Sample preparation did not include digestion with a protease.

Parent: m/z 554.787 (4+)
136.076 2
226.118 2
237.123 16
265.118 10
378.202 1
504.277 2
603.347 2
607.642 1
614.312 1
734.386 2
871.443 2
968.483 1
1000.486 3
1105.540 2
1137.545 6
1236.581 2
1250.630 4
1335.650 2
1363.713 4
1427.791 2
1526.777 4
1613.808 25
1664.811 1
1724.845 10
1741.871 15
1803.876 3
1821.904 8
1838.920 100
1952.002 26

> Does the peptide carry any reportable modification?
No, there is none to report.

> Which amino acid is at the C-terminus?
Arginine [R].

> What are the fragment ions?
* 504.277 = y4
* 603.347 = y5
* 734.386 = y6
* 871.443 = y7
* 1000.486 = y8
* 1137.545 = y9
* 1250.630 = y10
* 1363.713 = y11
* 1526.777 = y12
* 1741.871 = y14
* 1838.920 = y15
* 1952.002 = y16
* 265.118 = b2
* 378.202 = b3
* 1724.845 = y14-NH3
* 1821.904 = y15-NH3
* 237.123 = a2
* 226.118 = PQ internal
* 136.076 = imm. Y

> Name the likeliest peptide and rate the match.
  TYLPQSYLIHEHMVITDR (confident, 99%)

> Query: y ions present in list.
y4, y5, y6, y7, y8, y9, y10, y11, y12, y14, y15 and y16.

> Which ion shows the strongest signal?
The ion y15 accounts for m/z 1838.920: the last 15 residues (PQSYLIHEHMVITDR), charge 1+.